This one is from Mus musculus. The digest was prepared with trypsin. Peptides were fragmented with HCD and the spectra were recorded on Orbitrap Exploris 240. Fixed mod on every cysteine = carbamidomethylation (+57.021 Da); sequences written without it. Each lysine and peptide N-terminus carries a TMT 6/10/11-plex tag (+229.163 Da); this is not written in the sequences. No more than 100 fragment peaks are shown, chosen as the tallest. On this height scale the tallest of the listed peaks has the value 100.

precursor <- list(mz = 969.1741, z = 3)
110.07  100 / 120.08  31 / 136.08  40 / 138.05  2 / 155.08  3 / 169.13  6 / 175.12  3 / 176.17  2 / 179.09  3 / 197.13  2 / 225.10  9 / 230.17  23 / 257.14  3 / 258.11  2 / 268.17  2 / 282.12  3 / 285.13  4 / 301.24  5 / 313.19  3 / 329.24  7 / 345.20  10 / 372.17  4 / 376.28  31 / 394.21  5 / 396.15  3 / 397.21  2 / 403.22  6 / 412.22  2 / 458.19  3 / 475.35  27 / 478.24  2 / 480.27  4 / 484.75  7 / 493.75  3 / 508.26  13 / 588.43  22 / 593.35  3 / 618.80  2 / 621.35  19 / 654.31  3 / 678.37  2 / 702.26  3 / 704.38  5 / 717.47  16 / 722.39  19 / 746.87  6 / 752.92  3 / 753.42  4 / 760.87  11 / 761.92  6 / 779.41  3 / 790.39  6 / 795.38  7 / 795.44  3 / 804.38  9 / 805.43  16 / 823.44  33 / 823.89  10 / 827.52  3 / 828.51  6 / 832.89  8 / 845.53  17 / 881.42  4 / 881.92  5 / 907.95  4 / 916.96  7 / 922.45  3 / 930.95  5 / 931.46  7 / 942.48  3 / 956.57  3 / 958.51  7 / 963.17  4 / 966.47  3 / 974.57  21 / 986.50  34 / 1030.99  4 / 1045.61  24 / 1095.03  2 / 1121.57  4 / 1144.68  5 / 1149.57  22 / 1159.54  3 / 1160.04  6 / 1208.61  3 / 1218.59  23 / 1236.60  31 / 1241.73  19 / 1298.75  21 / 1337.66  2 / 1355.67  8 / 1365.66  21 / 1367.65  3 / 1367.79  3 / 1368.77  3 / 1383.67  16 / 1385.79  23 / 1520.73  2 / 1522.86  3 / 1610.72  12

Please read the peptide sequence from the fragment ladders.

Charge 3+ and m/z 969.1741 put the neutral mass of the precursor at 2904.500 Da.

y ladder, starting at 19.018 for water plus a proton, read from the C-terminus:
y1 376.28: +357.26 = K(+229.16)
y2 475.35: +99.07 = V
y3 588.43: +113.08 = L/I
y4 717.47: +129.04 = E
y5 845.53: +128.06 = Q
y6 974.57: +129.04 = E
y7 1045.61: +71.04 = A
y8 1144.68: +99.07 = V
y9 1241.73: +97.05 = P
y10 1298.75: +57.02 = G
y11 1385.79: +87.04 = S
Subtract the last y ion from the whole peptide (MH+): 1519.72 = a gap of unknown composition

b-ion ladder, read starting at the N-terminus, from a single proton (1.007):
b1 345.20: +344.19 = D with the terminal +229.16
b2 508.26: +163.06 = Y
b3 621.35: +113.09 = L/I
b4 722.39: +101.04 = T
b5 823.44: +101.05 = T
b6 986.50: +163.06 = Y
b7 1149.57: +163.07 = Y
b8 1236.60: +87.03 = S
b9 1383.67: +147.07 = F
b10 1520.73: +137.06 = H

Spectrum assigned to DYLTTYYSFHSGPVAEQEIVK (calc. 2904.495 Da). Caveat: nothing in these steps tells L from I.

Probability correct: 99%
Interpreted peaks:
| m/z | ion |
|---|---|
| 376.28 | y1 |
| 475.35 | y2 |
| 588.43 | y3 |
| 717.47 | y4 |
| 845.53 | y5 |
| 974.57 | y6 |
| 1045.61 | y7 |
| 1144.68 | y8 |
| 1241.73 | y9 |
| 1298.75 | y10 |
| 1385.79 | y11 |
| 761.92 | y12^2 |
| 345.20 | b1 |
| 508.26 | b2 |
| 621.35 | b3 |
| 722.39 | b4 |
| 823.44 | b5 |
| 986.50 | b6 |
| 1149.57 | b7 |
| 1236.60 | b8 |
| 1383.67 | b9 |
| 1520.73 | b10 |
| 760.87 | b10^2 |
| 804.38 | b11^2 |
| 832.89 | b12^2 |
| 881.42 | b13^2 |
| 930.95 | b14^2 |
| 966.47 | b15^2 |
| 1030.99 | b16^2 |
| 1095.03 | b17^2 |
| 1159.54 | b18^2 |
| 827.52 | y5-H2O |
| 828.51 | y5-NH3 |
| 956.57 | y6-H2O |
| 752.92 | y12-H2O^2 |
| 704.38 | b4-H2O |
| 805.43 | b5-H2O |
| 1218.59 | b8-H2O |
| 1365.66 | b9-H2O |
| 795.38 | b11-H2O^2 |
| 823.89 | b12-H2O^2 |
| 480.27 | a2 |
| 593.35 | a3 |
| 795.44 | a5 |
| 958.51 | a6 |
| 1121.57 | a7 |
| 1208.61 | a8 |
| 1355.67 | a9 |
| 963.17 | precursor-H2O^3 |
| 155.08 | int. GP |
| 169.13 | int. PV-CO |
| 197.13 | int. PV |
| 225.10 | int. HS |
| 257.14 | int. FH-CO |
| 258.11 | int. EQ |
| 268.17 | int. PVA |
| 282.12 | int. HSG |
| 285.13 | int. FH |
| 372.17 | int. SFH |
| 397.21 | int. PVAE |
| 458.19 | int. AEQE |
| 654.31 | int. PVAEQE |
| 110.07 | imm H |
| 120.08 | imm F |
| 136.08 | imm Y |
| 230.17 | whole tag |
| 753.42 | y12-H2O^2 iso1 |
| 881.92 | b13^2 iso1 |
| 931.46 | b14^2 iso1 |
| 1160.04 | b18^2 iso1 |